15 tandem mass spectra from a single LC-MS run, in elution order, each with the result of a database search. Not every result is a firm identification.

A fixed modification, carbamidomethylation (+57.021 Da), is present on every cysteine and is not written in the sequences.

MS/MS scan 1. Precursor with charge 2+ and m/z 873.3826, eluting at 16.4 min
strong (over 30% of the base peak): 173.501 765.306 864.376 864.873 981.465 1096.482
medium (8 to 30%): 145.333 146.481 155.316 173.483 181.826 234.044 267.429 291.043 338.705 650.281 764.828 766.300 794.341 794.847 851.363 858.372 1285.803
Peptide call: SAPKEDDASASTSQSSR and a sodium ion in place of a proton (+21.982 Da), position not fixed by the fragments (about even, 40%)
Identified fragments: 650.28 is b6 | 765.31 is b7 | 794.34 is y15^2 | 794.85 is y15^2 13C | 864.38 is parent-18^2 | 864.87 is parent-17^2 | 981.47 is y10 | 1096.48 is y11

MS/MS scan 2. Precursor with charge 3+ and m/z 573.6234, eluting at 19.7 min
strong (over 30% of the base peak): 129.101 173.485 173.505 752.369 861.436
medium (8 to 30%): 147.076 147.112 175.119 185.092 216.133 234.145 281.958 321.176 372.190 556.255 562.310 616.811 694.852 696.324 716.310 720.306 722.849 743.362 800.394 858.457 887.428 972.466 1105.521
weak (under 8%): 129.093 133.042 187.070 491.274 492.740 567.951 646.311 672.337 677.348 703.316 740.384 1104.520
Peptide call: SKN[+0.9840]GVKDQPSDAAVSSK (highly likely, 90%)
Mods: deamidation on N3; Calculated monoisotopic mass: 1717.8483 Da
Identified fragments: 129.10 is y1-18 | 147.11 is y1 | 216.13 is b2 | 234.15 is y2 | 321.18 is y3 | 372.19 is int(KDQ) | 491.27 is y5 | 562.31 is y6 | 567.95 is parent-17^3 | 616.81 is y12^2 | 677.35 is y7 | 694.85 is y14^2 | 743.36 is b15^2 | 752.37 is y15^2 | 861.44 is y9 | 972.47 is y10-17 | 1104.52 is y11 | 1105.52 is y11 13C

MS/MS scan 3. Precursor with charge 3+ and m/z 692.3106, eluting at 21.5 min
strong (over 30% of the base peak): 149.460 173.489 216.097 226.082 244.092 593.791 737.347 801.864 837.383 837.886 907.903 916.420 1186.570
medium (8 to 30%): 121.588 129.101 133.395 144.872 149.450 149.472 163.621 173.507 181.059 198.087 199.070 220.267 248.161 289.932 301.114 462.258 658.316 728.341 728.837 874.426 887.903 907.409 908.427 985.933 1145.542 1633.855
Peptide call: NEGTAEGTEPSQSERPEEK (highly likely, 90%)
Mods: none; Calculated monoisotopic mass: 2073.9087 Da
Identified fragments: 129.10 is y1-18 | 216.10 is a2 | 226.08 is b2-18 | 244.09 is b2 | 301.11 is b3 | 593.79 is y10^2 | 658.32 is y11^2 | 728.34 is y13-18^2 | 728.84 is y13-17^2 | 737.35 is y13^2 | 801.86 is y14^2 | 837.38 is y15^2 | 837.89 is y15^2 13C | 874.43 is y7 | 887.90 is y16^2 | 907.41 is y17-18^2 | 907.90 is y17-17^2 | 916.42 is y17^2 | 1186.57 is y10

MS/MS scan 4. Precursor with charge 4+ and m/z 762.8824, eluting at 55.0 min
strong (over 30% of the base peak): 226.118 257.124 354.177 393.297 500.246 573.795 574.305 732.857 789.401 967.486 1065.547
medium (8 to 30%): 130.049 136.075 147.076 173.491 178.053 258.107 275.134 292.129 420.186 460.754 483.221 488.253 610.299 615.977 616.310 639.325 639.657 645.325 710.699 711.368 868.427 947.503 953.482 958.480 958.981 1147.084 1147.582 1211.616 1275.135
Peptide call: RPTEQQQPQPHHIPTSAPVYQQPQQQ (highly likely, 90%)
Mods: none; Calculated monoisotopic mass: 3047.4962 Da
Identified fragments: 130.05 is y1-17 | 136.08 is imm(Y) | 147.08 is y1 | 226.12 is int(QP) | 257.12 is y2-18 | 258.11 is y2-17 | 275.13 is y2 | 292.13 is int(YQ) | 354.18 is int(QQP) | 420.19 is int(YQQ) | 483.22 is y4-17 | 488.25 is int(PVYQ) | 500.25 is y4 | 616.31 is int(PVYQQ) | 645.33 is b17^3 | 710.70 is b19^3 | 732.86 is b12^2 | 789.40 is b13^2 | 868.43 is b7 | 958.48 is b17-18^2 | 958.98 is b17-18^2 13C | 967.49 is b17^2 | 1065.55 is b19^2 | 1147.08 is b20^2 | 1147.58 is b20^2 13C | 1275.14 is b22^2

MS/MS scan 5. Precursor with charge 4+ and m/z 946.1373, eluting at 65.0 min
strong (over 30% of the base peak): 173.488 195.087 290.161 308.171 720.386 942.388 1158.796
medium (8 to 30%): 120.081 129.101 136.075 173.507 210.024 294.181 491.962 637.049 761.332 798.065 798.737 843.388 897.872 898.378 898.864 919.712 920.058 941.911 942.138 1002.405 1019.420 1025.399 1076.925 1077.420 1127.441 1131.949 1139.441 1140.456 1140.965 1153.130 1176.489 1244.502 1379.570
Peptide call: HGIPDETCN[+0.9840]NYQAKDQDCDKFNQCGTCTEFK (more likely than not, 65%) or HGIPDETCNN[+0.9840]YQAKDQDCDKFNQCGTCTEFK (less likely, 20%)
The peaks do not settle the modification site.
Identified fragments (best match): 120.08 is imm(F) | 129.10 is y1-18 | 136.08 is imm(Y) | 195.09 is b2 | 290.16 is b3-18 | 294.18 is y2 | 308.17 is b3 | 897.87 is y14^2 | 898.38 is y14^2 13C | 919.71 is y22^3 | 1002.41 is y8 | 1019.42 is y16^2 | 1025.40 is b9 | 1076.93 is y17^2 | 1077.42 is y17^2 13C | 1131.95 is b19^2 | 1139.44 is b10 | 1140.97 is y18^2 | 1158.80 is y28^3 | 1176.49 is y19^2 | 1244.50 is y10

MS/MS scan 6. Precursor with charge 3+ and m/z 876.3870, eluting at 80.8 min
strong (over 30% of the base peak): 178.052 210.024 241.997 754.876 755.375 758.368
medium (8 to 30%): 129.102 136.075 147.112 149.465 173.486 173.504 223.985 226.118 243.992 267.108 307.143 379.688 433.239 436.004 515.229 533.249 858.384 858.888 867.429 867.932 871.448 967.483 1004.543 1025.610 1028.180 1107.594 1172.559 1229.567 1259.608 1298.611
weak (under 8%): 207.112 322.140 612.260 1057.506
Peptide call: AASSSFVTCPTCQGN[+0.9840]GEIPQEQEK selected as M+1 (highly likely, 85%)
Mods: deamidation on N15; Calculated monoisotopic mass: 2625.1323 Da
Identified fragments: 129.10 is y1-18 | 147.11 is y1 | 322.14 is int(SSF) | 379.69 is y6^2 | 533.25 is y4 | 612.26 is int(PQEQE) | 758.37 is y6 | 858.38 is y15^2 | 858.89 is y15^2 13C | 871.45 is y7 | 1057.51 is y9 | 1172.56 is y10 | 1229.57 is y11

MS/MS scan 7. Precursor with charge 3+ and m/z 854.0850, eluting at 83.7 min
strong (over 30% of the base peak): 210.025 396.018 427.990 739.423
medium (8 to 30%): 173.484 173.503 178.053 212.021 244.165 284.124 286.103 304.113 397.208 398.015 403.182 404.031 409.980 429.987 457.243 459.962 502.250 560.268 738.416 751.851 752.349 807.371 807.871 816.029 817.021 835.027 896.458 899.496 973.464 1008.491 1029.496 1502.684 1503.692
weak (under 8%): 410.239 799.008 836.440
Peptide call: SSEVVLNTVQPSSLDCNDQNKPK selected as M+1 (about even, 60%)
Identified fragments: 244.17 is y2 | 286.10 is b3-18 | 304.11 is b3 | 403.18 is b4 | 502.25 is b5 | 751.85 is y13^2 | 752.35 is y13^2 13C | 807.37 is y14-17^2 | 807.87 is y14-17^2 13C | 1029.50 is y18^2 | 1502.68 is y13 | 1503.69 is y13 13C

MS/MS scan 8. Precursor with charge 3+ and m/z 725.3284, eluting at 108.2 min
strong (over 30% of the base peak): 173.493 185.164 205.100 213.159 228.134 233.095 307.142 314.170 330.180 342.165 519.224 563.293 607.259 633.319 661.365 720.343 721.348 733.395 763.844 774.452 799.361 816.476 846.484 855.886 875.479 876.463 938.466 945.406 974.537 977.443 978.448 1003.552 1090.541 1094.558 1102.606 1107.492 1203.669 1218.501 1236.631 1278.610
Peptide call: GGDYALAPGSQTSDLSLPDCK plus a sodium ion in place of a proton (+21.982 Da), site not determined (about even, 40%)
Identified fragments: 307.14 is y2 | 763.84 is y14^2 | 799.36 is y15^2 | 855.89 is y16^2

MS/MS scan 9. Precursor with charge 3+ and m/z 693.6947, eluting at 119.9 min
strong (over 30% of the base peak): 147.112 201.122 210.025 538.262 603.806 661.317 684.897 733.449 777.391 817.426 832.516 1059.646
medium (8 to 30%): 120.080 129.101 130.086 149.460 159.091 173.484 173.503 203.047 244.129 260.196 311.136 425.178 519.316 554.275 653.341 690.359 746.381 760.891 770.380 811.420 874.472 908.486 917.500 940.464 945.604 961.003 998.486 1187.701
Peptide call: ASSSILINEAEPTTNIQIR with a sodium ion in place of a proton (+21.982 Da) (unlocalised) (less likely, 25%) or PAVHRSELGASSENVDVIAK (less likely, 15%)
Another sequence also explains some of the peaks.
Identified fragments (best match): 760.89 is y13^2 | 817.43 is y14^2 | 908.49 is y16-18^2 | 917.50 is y16^2 | 961.00 is y17^2

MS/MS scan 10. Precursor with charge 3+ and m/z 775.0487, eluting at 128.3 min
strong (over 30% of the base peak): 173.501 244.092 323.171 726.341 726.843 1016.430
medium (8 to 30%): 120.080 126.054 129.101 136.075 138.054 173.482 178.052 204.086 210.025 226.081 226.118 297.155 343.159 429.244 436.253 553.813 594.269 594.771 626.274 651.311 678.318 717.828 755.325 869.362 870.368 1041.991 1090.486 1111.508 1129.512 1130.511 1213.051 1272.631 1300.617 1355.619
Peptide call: RPSTGYPLPPQIFNECQYR (highly likely, 90%)
Mods: only the fixed ones; Calculated monoisotopic mass: 2322.1215 Da
Identified fragments: 120.08 is imm(F) | 136.08 is imm(Y) | 323.17 is int(PPQ) | 626.27 is y4 | 717.83 is y11-17^2 | 726.34 is y11^2 | 726.84 is y11^2 13C | 755.33 is y5 | 869.36 is y6 | 870.37 is y6 13C | 1016.43 is y7 | 1111.51 is y8-18 | 1129.51 is y8 | 1130.51 is y8 13C

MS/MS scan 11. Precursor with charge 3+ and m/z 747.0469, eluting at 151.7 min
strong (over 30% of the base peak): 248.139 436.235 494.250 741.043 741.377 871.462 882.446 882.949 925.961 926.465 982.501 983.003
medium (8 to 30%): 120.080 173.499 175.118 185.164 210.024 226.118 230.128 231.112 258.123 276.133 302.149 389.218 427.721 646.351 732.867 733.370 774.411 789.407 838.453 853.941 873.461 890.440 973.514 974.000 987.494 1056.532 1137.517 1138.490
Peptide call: QFLSGELEVELTPQGTLAER + a sodium ion in place of a proton (+21.982 Da) (site open) (highly likely, 90%)
Identified fragments: 120.08 is imm(F) | 175.12 is y1 | 226.12 is int(PQ) | 248.14 is a2 | 258.12 is b2-18 | 276.13 is b2 | 389.22 is b3 | 427.72 is y8-17^2 | 436.24 is y8^2 | 646.35 is y6 | 732.87 is y13^2 | 733.37 is y13^2 13C | 741.04 is parent-18^3 | 741.38 is parent-17^3 | 774.41 is y7 | 789.41 is y14^2 | 853.94 is y15^2 | 871.46 is y8 | 882.45 is y16^2 | 882.95 is y16^2 13C | 925.96 is y17^2 | 926.47 is y17^2 13C | 982.50 is y18^2 | 983.00 is y18^2 13C | 1137.52 is b10-17

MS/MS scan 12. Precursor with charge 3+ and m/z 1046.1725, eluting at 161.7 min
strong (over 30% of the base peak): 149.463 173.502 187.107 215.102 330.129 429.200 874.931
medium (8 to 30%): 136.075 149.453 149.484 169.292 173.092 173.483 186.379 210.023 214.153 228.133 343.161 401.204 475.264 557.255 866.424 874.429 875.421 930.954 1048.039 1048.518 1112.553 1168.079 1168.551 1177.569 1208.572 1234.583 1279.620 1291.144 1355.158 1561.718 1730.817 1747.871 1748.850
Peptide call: DVDVQIDQEAYLPEEIAGGVEIYN[+0.9840]GDRK (highly likely, 85%)
Mods: deamidation on N24; Calculated monoisotopic mass: 3135.4884 Da
Identified fragments: 136.08 is imm(Y) | 187.11 is a2 | 215.10 is b2 | 228.13 is int(VQ) | 330.13 is b3 | 343.16 is int(DVQ) | 401.20 is a4 | 429.20 is b4 | 475.26 is y4 | 557.26 is b5 | 866.42 is y7 | 874.43 is y16^2 | 930.95 is y17^2 | 1048.04 is y19^2 | 1112.55 is y20^2 | 1168.08 is y21-17^2 | 1208.57 is y11 | 1279.62 is y12 | 1730.82 is y16-17 | 1747.87 is y16

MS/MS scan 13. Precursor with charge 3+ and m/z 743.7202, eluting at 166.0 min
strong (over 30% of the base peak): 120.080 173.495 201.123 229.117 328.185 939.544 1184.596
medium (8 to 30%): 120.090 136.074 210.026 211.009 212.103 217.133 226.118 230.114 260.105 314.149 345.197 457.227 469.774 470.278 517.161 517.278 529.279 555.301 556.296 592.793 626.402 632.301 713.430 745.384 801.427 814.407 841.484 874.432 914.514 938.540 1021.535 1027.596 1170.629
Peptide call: DIVEVLFTQPNVELN[+0.9840]QQNK (highly likely, 85%) or DIVEVLFTQPNVELNQQN[+0.9840]K (less likely, 10%)
The peaks do not settle the modification site.
Mods: deamidation on N15; Calculated monoisotopic mass: 2228.1325 Da
Identified fragments (best match): 120.08 is imm(F) | 201.12 is a2 | 212.10 is int(PN) | 226.12 is int(QP) | 229.12 is b2 | 230.11 is int(TQ) | 328.19 is b3 | 457.23 is b4 | 517.28 is y4 | 556.30 is b5 | 592.79 is y10^2 | 632.30 is y5 | 745.38 is y6 | 874.43 is y7 | 1184.60 is y10

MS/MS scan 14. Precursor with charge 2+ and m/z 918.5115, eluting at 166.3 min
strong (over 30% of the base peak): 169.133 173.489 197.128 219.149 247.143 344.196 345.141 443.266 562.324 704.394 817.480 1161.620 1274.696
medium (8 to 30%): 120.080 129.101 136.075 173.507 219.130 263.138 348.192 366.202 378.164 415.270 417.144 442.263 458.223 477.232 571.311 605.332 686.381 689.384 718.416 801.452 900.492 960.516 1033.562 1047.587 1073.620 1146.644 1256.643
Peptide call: VKDVYVITDQIPVFVT (almost certain, 99%)
Mods: none; Calculated monoisotopic mass: 1835.0081 Da
Identified fragments: 120.08 is imm(F) | 136.08 is imm(Y) | 219.13 is y2 | 344.20 is int(PVF) | 345.14 is int(TDQ) | 348.19 is y3-18 | 366.20 is y3 | 378.16 is int(DVY) | 442.26 is b4 | 443.27 is int(PVFV) | 458.22 is int(ITDQ) | 477.23 is int(DVYV) | 562.32 is y5 | 605.33 is b5 | 686.38 is b12^2 | 704.39 is b6 | 817.48 is b7 | 900.49 is y8-18 | 1033.56 is b9 | 1161.62 is b10 | 1274.70 is b11

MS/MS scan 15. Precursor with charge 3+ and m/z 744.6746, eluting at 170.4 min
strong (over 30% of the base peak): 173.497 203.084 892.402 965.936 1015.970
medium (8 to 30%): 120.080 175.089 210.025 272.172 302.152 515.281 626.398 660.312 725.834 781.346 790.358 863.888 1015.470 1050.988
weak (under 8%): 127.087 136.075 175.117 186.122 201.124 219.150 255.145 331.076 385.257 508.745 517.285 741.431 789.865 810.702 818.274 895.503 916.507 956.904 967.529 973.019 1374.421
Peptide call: MAVFGFEMSEDAGPDGALLPR + a sodium ion in place of a proton (+21.982 Da) (site open) (highly likely, 90%)
Identified fragments: 120.08 is imm(F) | 175.09 is a2 | 175.12 is y1 | 203.08 is b2 | 255.15 is y2-17 | 272.17 is y2 | 302.15 is b3 | 385.26 is y3 | 626.40 is y6 | 660.31 is y13^2 | 725.83 is y14^2 | 741.43 is y7 | 781.35 is y15-18^2 | 790.36 is y15^2 | 863.89 is y16^2 | 892.40 is y17^2 | 895.50 is y9 | 965.94 is y18^2 | 1015.47 is y19^2 | 1015.97 is y19^2 13C | 1050.99 is y20^2

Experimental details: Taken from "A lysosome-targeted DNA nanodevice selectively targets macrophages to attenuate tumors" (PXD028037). The sample originates from Mus musculus. Enzymatic digestion was performed using trypsin. The instrument in this experiment was Orbitrap Fusion Lumos; ions were fragmented by HCD.